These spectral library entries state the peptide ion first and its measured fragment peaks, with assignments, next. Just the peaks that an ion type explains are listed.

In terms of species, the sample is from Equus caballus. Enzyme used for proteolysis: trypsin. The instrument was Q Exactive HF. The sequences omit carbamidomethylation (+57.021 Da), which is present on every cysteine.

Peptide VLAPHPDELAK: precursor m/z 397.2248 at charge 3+
(130.087, 25) (y1-NH3+)
(147.113, 27) (y1+)
(185.165, 50) (a2+)
(200.140, 5) (y2-H2O+)
(213.160, 14) (b2+)
(218.151, 14) (y2+)
(306.157, 11) (APH internal)
(331.235, 8) (y3+)
(342.130, 35) (PDE internal)
(358.162, 5) (DEL internal)
(405.212, 11) (y7++)
(442.268, 4) (y4-H2O+)
(455.214, 19) (PDEL internal)
(460.277, 13) (y4+)
(479.189, 4) (HPDE internal)
(526.253, 11) (PDELA internal)
(575.307, 8) (y5+)
(576.241, 4) (PHPDE internal)
(672.358, 100) (y6+)
(689.325, 4) (PHPDEL internal)
(791.405, 6) (y7-H2O+)
(809.417, 8) (y7+)
(906.467, 5) (y8+)
Probability correct: 0.99

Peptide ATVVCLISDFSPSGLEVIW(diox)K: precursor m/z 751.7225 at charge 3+
(130.087, 7) (y1-NH3+)
(145.097, 12) (a2+)
(147.114, 8) (y1+)
(155.082, 9) (b2-H2O+)
(157.098, 46) (SP-CO internal)
(173.093, 13) (b2+)
(185.093, 31) (SP internal)
(201.124, 12) (TV internal)
(224.104, 23) (PSG-H2O internal)
(235.110, 20) (FS internal)
(242.114, 13) (PSG internal)
(246.128, 55) (CL-CO internal)
(254.151, 100) (b3-H2O+)
(260.107, 31) (VC internal)
(272.162, 23) (b3+)
(274.123, 34) (CL internal)
(300.156, 10) (GLE internal)
(316.153, 7) (ISD internal)
(332.162, 13) (IW(diox) internal)
(343.236, 8) (a4+)
(348.156, 65) (y2-NH3+)
(350.135, 7) (SDF internal)
(355.198, 13) (PSGL internal)
(359.176, 12) (VVC internal)
(365.184, 65) (y2+)
(371.231, 23) (b4+)
(373.192, 12) (VCL internal)
(387.207, 29) (CLI internal)
(399.224, 10) (GLEV internal)
(472.260, 11) (VVCL internal)
(478.267, 71) (y3+)
(484.241, 41) (PSGLE internal)
(531.259, 7) (b5+)
(577.336, 48) (y4+)
(583.311, 44) (PSGLEV internal)
(626.336, 44) (b6-H2O+)
(644.343, 23) (b6+)
(706.378, 39) (y5+)
(876.485, 44) (y7+)
(963.518, 60) (y8+)
(1060.574, 74) (y9+)
(1147.611, 10) (y10+)
Probability correct: 0.90

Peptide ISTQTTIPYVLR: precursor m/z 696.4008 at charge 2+
(136.076, 52) (immonium Y)
(173.129, 11) (a2+)
(175.120, 40) (y1+)
(183.114, 9) (b2-H2O+)
(187.145, 5) (TI-CO internal)
(197.130, 6) (TI-H2O internal)
(201.124, 9) (b2+)
(202.118, 6) (TQ-CO internal)
(212.104, 11) (TQ-H2O internal)
(215.139, 7) (TI internal)
(230.114, 26) (TQ internal)
(261.125, 8) (PY internal)
(288.203, 7) (y2+)
(360.192, 8) (PYV internal)
(387.273, 5) (y3+)
(630.360, 8) (y5-NH3+)
(647.390, 100) (y5+)
(760.473, 12) (y6+)
(861.522, 41) (y7+)
(962.572, 59) (y8+)
(1090.628, 7) (y9+)
(1278.706, 7) (y11+)
Probability correct: 0.99

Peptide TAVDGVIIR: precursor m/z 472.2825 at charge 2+
(145.097, 100) (a2+)
(158.093, 7) (y1-NH3+)
(173.092, 64) (b2+)
(175.119, 57) (y1+)
(271.176, 12) (y2-NH3+)
(272.125, 7) (VDG internal)
(288.203, 8) (y2+)
(401.287, 7) (y3+)
(557.377, 90) (y5+)
(672.403, 62) (y6+)
(771.471, 39) (y7+)
Probability correct: 0.99

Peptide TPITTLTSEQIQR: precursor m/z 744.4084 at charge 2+
(171.113, 38) (a2+)
(175.119, 37) (y1+)
(183.149, 41) (PI-CO internal)
(199.108, 39) (b2+)
(211.143, 9) (PI internal)
(242.150, 12) (QI internal)
(294.182, 31) (b3-H2O+)
(312.192, 40) (b3+)
(395.229, 10) (b4-H2O+)
(413.241, 13) (b4+)
(416.264, 10) (y3+)
(673.364, 9) (y5+)
(760.392, 31) (y6+)
(861.440, 69) (y7+)
(974.525, 42) (y8+)
(1075.574, 72) (y9+)
(1176.621, 100) (y10+)
(1289.706, 13) (y11+)
Probability correct: 0.99